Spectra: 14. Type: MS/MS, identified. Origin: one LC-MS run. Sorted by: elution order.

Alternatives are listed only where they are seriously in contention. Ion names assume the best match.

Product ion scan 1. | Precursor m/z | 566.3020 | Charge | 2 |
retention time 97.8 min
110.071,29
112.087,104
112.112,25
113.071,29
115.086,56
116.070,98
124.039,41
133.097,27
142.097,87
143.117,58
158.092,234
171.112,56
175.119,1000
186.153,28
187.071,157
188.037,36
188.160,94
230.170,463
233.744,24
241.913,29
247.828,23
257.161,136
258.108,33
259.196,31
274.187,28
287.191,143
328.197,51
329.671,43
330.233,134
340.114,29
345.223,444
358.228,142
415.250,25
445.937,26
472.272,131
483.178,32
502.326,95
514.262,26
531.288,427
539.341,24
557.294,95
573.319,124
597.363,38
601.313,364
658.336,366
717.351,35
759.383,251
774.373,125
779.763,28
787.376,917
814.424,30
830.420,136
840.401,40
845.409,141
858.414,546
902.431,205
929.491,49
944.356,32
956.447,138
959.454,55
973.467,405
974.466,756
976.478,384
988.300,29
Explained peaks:
175.119: y1
787.376: b7
858.414: b8
230.170: intact tag
345.223: y3
531.288: y5
658.336: b6
601.313: b5
759.383: a7
158.092: y1-NH3
187.071: GE internal
287.191: b1
358.228: b2
845.409: y9
257.161: y2-NH3
830.420: a8
330.233: a2
472.272: b4
774.373: y8
573.319: a5
112.087: imm(R-NH3)
557.294: p-H2O^2
143.117: AV-CO internal
171.112: AV internal
328.197: y3-NH3
840.401: b8-H2O
717.351: y7
258.108: GEA internal
259.196: a1
274.187: y2
514.262: y5-NH3
415.250: b3
Ranking: {"(+229.16)-GAGGEGEAVR": "confident, 99%"}
Error: +1.0 ppm
Organism: Chlamydomonas reinhardtii

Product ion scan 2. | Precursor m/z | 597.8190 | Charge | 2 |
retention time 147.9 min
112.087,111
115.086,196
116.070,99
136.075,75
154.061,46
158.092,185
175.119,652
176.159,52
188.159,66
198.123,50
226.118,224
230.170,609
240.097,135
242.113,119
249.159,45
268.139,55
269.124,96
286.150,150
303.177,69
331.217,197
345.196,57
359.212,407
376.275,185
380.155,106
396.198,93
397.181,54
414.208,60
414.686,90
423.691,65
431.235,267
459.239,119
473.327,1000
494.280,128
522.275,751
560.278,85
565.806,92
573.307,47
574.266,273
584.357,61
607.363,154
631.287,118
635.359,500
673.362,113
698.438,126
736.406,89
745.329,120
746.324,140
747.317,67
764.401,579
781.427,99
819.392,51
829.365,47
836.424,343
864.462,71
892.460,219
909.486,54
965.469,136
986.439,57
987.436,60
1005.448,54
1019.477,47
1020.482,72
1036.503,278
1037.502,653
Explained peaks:
522.275: b2
175.119: y1
230.170: intact tag
764.401: b4
635.359: b3
359.212: b1
836.424: y6
431.235: y3
892.460: b5
331.217: a1
158.092: y1-NH3
607.363: a3
286.150: y2-NH3
494.280: a2
673.362: y5
112.087: imm(R-NH3)
736.406: a4
560.278: y4
136.075: imm(Y)
864.462: a5
303.177: y2
414.208: y3-NH3
819.392: y6-NH3
Ranking: {"(+229.16)-EYIEQQR": "confident, 99%"}
Error: -0.7 ppm
Organism: Chlamydomonas reinhardtii

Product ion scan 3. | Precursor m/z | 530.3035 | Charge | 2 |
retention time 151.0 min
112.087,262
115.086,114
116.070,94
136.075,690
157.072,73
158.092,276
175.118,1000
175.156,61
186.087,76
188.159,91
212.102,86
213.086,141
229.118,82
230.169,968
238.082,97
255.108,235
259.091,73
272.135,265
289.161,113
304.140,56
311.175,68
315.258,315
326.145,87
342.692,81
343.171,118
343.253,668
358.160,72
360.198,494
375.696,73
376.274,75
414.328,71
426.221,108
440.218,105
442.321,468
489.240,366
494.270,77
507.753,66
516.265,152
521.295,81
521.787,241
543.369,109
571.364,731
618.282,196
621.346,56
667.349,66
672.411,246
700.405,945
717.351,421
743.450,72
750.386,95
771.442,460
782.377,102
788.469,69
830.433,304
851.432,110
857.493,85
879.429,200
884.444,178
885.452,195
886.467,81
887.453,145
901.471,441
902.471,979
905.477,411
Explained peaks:
175.118: y1
230.169: intact tag
700.405: b4
571.364: b3
343.253: b1
360.198: y3
442.321: b2
771.442: b5
717.351: y6
489.240: y4
315.258: a1
158.092: y1-NH3
272.135: y2-NH3
112.087: imm(R-NH3)
672.411: a4
521.787: p-NH3^2
618.282: y5
343.171: y3-NH3
289.161: y2
543.369: a3
229.118: VE internal
521.295: p-H2O^2
186.087: AN internal
259.091: EE internal
358.160: VEE internal
743.450: a5
414.328: a2
Ranking: {"(+229.16)-LVEEANR": "confident, 99%"}
Error: +0.1 ppm
Organism: Chlamydomonas reinhardtii

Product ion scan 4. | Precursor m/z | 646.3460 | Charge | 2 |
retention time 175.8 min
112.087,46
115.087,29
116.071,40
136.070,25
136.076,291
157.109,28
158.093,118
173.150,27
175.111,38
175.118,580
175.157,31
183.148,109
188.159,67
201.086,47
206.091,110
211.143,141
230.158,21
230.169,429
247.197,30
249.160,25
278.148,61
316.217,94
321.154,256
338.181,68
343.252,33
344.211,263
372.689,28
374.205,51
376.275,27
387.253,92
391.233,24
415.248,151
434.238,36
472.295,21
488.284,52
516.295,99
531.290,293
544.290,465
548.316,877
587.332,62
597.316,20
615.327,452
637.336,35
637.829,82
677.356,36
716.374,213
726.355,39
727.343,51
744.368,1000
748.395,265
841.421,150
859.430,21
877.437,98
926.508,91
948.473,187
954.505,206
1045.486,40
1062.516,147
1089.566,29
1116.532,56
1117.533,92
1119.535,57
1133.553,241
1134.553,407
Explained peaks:
744.368: b5
548.316: y4
175.118: y1
544.290: b3
615.327: b4
230.169: intact tag
531.290: y4-NH3
136.076: imm(Y)
748.395: y6
344.211: b1
321.154: y2-NH3
716.374: a5
954.505: b7
948.473: y8
415.248: b2
841.421: b6
211.143: PL internal
158.093: y1-NH3
183.148: PL-CO internal
516.295: a3
877.437: y7
316.217: a1
387.253: a2
926.508: a7
637.829: p-NH3^2
338.181: y2
587.332: a4
727.343: b5-NH3
374.205: PLY internal
201.086: AE internal
112.087: imm(R-NH3)
726.355: b5-H2O
434.238: y3-NH3
677.356: y5
637.336: p-H2O^2
157.109: y1-H2O
859.430: y7-H2O
597.316: b4-H2O
Ranking: {"(+229.16)-NAEAEPLYR": "confident, 99%"}
Error: +0.3 ppm
Organism: Chlamydomonas reinhardtii

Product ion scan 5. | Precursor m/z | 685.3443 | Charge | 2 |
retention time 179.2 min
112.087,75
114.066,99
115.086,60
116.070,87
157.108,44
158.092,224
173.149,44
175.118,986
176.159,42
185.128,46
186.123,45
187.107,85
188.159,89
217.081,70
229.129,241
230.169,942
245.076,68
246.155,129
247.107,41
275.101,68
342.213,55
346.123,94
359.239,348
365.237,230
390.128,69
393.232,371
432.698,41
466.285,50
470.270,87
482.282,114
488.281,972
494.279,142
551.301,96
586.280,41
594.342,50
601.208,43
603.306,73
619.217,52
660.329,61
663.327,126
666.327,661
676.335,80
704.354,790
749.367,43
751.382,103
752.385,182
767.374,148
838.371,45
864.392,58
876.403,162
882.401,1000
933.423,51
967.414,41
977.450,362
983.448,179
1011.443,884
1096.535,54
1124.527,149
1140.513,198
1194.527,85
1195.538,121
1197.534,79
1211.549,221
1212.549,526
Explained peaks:
882.401: b6
175.118: y1
488.281: y4
230.169: intact tag
1011.443: b7
704.354: y6
666.327: b4
393.232: b1
977.450: y9
359.239: y3
229.129: y2-NH3
365.237: a1
158.092: y1-NH3
983.448: a7
876.403: y8
1124.527: b8
767.374: b5
494.279: b2
246.155: y2
551.301: b3
346.123: TDE internal
470.270: y4-H2O
676.335: p-H2O^2
112.087: imm(R-NH3)
603.306: y5
217.081: DT internal
245.076: DE internal
864.392: b6-H2O
342.213: y3-NH3
1096.535: a8
466.285: a2
185.128: IA internal
157.108: y1-H2O
749.367: b5-H2O
586.280: y5-NH3
Ranking: {"(+229.16)-YTGDTDEIAR": "confident, 99%"}
Error: +1.2 ppm
Organism: Chlamydomonas reinhardtii

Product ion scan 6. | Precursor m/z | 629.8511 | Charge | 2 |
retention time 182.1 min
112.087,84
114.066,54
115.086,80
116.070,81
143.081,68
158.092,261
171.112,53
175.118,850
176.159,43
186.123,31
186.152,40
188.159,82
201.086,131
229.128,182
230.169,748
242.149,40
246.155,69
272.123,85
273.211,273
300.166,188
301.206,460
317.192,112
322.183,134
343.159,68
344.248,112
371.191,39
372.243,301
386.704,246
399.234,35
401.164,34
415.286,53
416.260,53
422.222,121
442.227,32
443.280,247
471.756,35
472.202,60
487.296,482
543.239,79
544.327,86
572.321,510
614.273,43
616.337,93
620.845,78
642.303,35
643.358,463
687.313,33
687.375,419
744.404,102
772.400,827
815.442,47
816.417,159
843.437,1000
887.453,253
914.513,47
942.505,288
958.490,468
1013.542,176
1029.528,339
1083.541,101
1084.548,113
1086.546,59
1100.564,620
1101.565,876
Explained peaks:
843.437: b7
175.118: y1
772.400: b6
230.169: intact tag
572.321: b4
487.296: y5
958.490: y10
643.358: b5
301.206: b1
687.375: y7
372.243: b2
942.505: b8
273.211: a1
158.092: y1-NH3
887.453: y9
443.280: b3
300.166: y3-NH3
229.128: y2-NH3
1013.542: b9
816.417: y8
201.086: AE internal
344.248: a2
317.192: y3
744.404: a6
616.337: y6
544.327: a4
272.123: AAE internal
112.087: imm(R-NH3)
115.086: AA-CO internal
620.845: p-H2O^2
246.155: y2
343.159: AAEA internal
143.081: AA internal
415.286: a3
171.112: AV internal
416.260: y4
914.513: a8
815.442: a7
242.149: AVA internal
371.191: AEAV internal
399.234: y4-NH3
401.164: AEAE internal
Ranking: {"(+229.16)-AAAEAEAVAAR": "confident, 99%"}
Error: -0.3 ppm
Organism: Chlamydomonas reinhardtii

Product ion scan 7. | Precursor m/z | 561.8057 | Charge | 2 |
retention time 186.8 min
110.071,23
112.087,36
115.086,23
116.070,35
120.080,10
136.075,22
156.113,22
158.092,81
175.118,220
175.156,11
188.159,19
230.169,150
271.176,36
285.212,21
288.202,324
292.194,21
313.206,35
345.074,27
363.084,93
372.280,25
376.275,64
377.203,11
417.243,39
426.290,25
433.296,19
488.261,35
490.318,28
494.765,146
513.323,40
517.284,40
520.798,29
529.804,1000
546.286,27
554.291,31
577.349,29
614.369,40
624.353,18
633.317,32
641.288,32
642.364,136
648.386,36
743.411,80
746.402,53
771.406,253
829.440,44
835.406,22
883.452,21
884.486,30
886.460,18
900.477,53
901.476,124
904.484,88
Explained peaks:
529.804: p-CH4SO^2
288.202: y2
771.406: b5-CH4SO
175.118: y1
230.169: intact tag
642.364: b4-CH4SO
158.092: y1-NH3
746.402: y6
513.323: b3-CH4SO
417.243: y3
112.087: imm(R-NH3)
271.176: y2-NH3
633.317: y5
884.486: b6-CH4SO
546.286: y4
426.290: b2-CH4SO
835.406: b5
377.203: b1
Ranking: {"(+229.16)-M(+15.99)LSEELR": "confident, 99%"}
Error: +1.3 ppm

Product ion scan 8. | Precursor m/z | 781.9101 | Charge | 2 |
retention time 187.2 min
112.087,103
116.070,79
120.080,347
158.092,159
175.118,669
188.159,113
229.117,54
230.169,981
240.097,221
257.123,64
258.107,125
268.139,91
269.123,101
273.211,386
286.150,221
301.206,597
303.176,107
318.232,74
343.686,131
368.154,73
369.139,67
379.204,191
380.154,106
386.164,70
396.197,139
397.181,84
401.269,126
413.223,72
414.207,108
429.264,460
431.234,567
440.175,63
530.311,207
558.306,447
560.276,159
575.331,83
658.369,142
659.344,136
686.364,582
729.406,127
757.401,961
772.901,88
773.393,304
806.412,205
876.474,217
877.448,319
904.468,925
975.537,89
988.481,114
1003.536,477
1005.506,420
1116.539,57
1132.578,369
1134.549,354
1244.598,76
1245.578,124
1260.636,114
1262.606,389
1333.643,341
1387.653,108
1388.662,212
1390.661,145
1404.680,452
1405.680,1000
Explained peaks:
230.169: intact tag
757.401: b5
904.468: b6
175.118: y1
301.206: b1
686.364: b4
431.234: y3
1003.536: b7
429.264: b2
558.306: b3
1005.506: y8
1262.606: y10
273.211: a1
1132.578: b8
1134.549: y9
120.080: imm(F)
877.448: y7
773.393: p-NH3^2
240.097: QE-H2O internal
286.150: y2-NH3
876.474: a6
530.311: a3
806.412: y6
158.092: y1-NH3
560.276: y4
658.369: a4
659.344: y5
729.406: a5
401.269: a2
258.107: QE internal
1245.578: y10-NH3
988.481: y8-NH3
1260.636: b9
414.207: y3-NH3
303.176: y2
112.087: imm(R-NH3)
975.537: a7
772.901: p-H2O^2
1244.598: y10-H2O
368.154: QEQ-H2O internal
413.223: y3-H2O
386.164: QEQ internal
257.123: QQ internal
1116.539: y9-H2O
229.117: VE internal
Ranking: {"(+229.16)-AQEQAFVEQQR": "confident, 99%"}
Error: +0.3 ppm
Organism: Chlamydomonas reinhardtii

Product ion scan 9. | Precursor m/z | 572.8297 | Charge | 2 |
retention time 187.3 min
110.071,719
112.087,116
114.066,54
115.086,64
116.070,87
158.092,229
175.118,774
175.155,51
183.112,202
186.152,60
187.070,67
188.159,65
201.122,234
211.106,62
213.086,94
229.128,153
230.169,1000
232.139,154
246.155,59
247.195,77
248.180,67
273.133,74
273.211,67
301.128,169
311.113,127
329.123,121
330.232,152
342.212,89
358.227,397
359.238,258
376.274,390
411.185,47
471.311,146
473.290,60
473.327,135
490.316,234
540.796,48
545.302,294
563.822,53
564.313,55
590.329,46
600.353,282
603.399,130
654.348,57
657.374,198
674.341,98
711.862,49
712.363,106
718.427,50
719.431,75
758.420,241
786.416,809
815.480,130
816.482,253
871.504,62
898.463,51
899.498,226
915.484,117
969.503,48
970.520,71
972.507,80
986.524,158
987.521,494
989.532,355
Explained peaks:
230.169: intact tag
786.416: b5
175.118: y1
358.227: b1
545.302: y5
600.353: b3
359.238: y3
758.420: a5
158.092: y1-NH3
899.498: b6
657.374: b4
229.128: y2-NH3
330.232: a1
471.311: b2
112.087: imm(R-NH3)
674.341: y6
342.212: y3-NH3
871.504: a6
246.155: y2
564.313: p-NH3^2
563.822: p-H2O^2
Ranking: {"(+229.16)-QLEGELAR": "confident, 99%"}
Error: -0.2 ppm
Organism: Chlamydomonas reinhardtii

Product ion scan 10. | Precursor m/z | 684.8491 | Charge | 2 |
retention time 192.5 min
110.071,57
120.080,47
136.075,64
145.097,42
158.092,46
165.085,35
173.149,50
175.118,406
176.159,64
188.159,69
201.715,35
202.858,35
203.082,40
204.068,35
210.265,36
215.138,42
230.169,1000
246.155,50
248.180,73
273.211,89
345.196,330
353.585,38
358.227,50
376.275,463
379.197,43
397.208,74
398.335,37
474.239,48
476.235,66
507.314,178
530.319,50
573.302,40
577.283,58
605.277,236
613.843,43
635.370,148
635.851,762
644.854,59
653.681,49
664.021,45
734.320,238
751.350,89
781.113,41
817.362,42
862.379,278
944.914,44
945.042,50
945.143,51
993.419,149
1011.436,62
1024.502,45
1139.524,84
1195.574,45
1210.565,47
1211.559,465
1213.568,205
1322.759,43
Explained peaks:
230.169: intact tag
376.275: y1
345.196: b1
862.379: b5
734.320: b4
605.277: b3
507.314: y2
993.419: b6
635.370: y3
476.235: b2
577.283: a3
1024.502: y6
Ranking: {"(+229.16)-DMEEQMK(+229.16)": "confident, 99%"}
Error: +0.4 ppm

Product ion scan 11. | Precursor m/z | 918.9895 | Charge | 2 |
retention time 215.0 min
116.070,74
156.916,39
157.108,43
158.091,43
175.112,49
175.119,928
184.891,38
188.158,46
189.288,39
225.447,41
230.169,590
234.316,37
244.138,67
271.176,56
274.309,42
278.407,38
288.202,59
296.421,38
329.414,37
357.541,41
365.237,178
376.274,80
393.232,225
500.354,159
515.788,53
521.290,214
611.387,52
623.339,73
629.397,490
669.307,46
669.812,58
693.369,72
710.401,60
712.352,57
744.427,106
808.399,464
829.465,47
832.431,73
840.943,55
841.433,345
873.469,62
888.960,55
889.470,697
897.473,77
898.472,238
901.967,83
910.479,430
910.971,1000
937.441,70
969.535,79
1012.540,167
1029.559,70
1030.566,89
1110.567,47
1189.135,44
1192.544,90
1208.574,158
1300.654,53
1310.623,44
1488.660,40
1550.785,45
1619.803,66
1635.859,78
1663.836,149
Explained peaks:
175.119: y1
230.169: intact tag
629.397: y5
808.399: b5
910.479: p-NH3^2
393.232: b1
521.290: b2
365.237: a1
1012.540: y8-NH3
500.354: y4
1208.574: b8
744.427: y6
1030.566: y8 13C
693.369: b4
937.441: b6
1029.559: y8
288.202: y2
669.812: b9^2 13C
271.176: y2-NH3
611.387: y5-H2O
669.307: b9^2
157.108: y1-H2O
158.091: y1-NH3
Ranking: {"(+229.16)-YQTADERDEIVLR": "confident, 99%"}
Error: +3.5 ppm
Organism: Chlamydomonas reinhardtii

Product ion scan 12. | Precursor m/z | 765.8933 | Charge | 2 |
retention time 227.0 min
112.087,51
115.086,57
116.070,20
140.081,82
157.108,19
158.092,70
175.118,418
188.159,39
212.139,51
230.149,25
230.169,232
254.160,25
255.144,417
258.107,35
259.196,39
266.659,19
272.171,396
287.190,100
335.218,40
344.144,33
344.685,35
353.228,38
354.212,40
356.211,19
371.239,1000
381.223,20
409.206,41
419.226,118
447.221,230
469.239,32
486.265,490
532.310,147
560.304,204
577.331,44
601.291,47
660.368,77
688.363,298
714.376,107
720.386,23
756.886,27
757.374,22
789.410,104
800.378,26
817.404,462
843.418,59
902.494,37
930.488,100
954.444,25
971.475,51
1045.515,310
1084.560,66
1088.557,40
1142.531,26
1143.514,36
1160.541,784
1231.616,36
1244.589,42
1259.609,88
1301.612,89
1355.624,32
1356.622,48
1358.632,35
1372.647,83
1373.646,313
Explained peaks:
371.239: y3
1160.541: b8
486.265: y4
817.404: b5
175.118: y1
255.144: y2-NH3
272.171: y2
1045.515: b7
688.363: b4
230.169: intact tag
447.221: b2
560.304: b3
532.310: a3
419.226: a2
714.376: y6
789.410: a5
930.488: b6
287.190: b1
1259.609: b9
660.368: a4
158.092: y1-NH3
1084.560: y9
843.418: y7
112.087: imm(R-NH3)
971.475: y8
601.291: y5
1244.589: y10
354.212: y3-NH3
259.196: a1
353.228: y3-H2O
902.494: a6
1143.514: b8-NH3
1231.616: a9
258.107: QE internal
344.144: IDD internal
469.239: y4-NH3
756.886: p-H2O^2
1142.531: b8-H2O
800.378: b5-NH3
954.444: y8-NH3
254.160: y2-H2O
757.374: p-NH3^2
157.108: y1-H2O
Ranking: {"(+229.16)-GC(+57.02)LQEIDDVPR": "confident, 99%"}
Error: +0.6 ppm

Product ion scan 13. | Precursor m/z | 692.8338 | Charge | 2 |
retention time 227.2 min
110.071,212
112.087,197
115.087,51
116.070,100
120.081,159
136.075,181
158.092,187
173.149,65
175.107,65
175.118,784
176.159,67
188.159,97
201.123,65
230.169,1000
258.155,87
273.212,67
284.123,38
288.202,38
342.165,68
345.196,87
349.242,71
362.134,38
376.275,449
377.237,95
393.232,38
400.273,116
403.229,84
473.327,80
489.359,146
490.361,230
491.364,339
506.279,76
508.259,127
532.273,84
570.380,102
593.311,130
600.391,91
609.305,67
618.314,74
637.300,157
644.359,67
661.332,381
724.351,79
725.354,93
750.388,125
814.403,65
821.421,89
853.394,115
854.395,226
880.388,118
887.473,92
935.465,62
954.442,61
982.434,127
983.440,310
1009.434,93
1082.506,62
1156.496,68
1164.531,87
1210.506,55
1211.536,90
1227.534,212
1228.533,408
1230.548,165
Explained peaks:
230.169: intact tag
175.118: y1
112.087: imm(R-NH3)
158.092: y1-NH3
120.081: imm(F)
593.311: b3
982.434: b6
853.394: b5
377.237: b1
532.273: y4
403.229: y3
724.351: b4
506.279: b2
349.242: a1
954.442: a6
Ranking: {"(+229.16)-FESMEEVER": "confident, 99%"}
Error: -0.9 ppm

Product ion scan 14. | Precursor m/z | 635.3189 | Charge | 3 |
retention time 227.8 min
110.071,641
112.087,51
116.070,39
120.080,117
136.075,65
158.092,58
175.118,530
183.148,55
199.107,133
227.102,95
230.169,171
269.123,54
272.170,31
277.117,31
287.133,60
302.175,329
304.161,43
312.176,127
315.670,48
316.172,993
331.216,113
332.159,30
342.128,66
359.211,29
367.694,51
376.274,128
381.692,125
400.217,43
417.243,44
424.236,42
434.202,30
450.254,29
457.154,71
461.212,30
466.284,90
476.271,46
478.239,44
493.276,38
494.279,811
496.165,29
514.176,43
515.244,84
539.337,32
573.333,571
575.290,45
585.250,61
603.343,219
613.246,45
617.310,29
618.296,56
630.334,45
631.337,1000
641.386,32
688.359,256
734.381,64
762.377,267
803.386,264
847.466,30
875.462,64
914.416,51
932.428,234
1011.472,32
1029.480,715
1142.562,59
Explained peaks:
631.337: b3
316.172: b3^2
494.279: b2
1029.480: y9
110.071: imm(H)
573.333: y5
175.118: y1
762.377: b4
803.386: y7
688.359: y6
932.428: y8
603.343: a3
230.169: intact tag
199.107: PE-CO internal
381.692: b4^2
331.216: b1
227.102: PE internal
466.284: a2
515.244: y9^2
457.154: PEDD internal
342.128: PED internal
136.075: imm(Y)
875.462: b5
734.381: a4
287.133: y2-NH3
1142.562: y10
158.092: y1-NH3
914.416: y8-H2O
112.087: imm(R-NH3)
476.271: b2-H2O
613.246: PEDDGV internal
417.243: y3
514.176: PEDDG internal
400.217: y3-NH3
304.161: y2
1011.472: y9-H2O
847.466: a5
Ranking: {"(+229.16)-TYHMLPEDDGVLER": "confident, 99%"}
Error: +0.0 ppm
Organism: Chlamydomonas reinhardtii

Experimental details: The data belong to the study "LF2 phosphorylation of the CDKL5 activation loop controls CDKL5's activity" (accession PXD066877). The biological material was derived from Chlamydomonas reinhardtii. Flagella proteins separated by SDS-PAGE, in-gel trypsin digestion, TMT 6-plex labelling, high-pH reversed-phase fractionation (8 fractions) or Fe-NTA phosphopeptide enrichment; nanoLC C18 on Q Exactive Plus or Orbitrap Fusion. The sample: method: TMT 6-plex, Q Exactive Plus. Peptides were generated by digestion with trypsin. MS2 fragmentation method: HCD.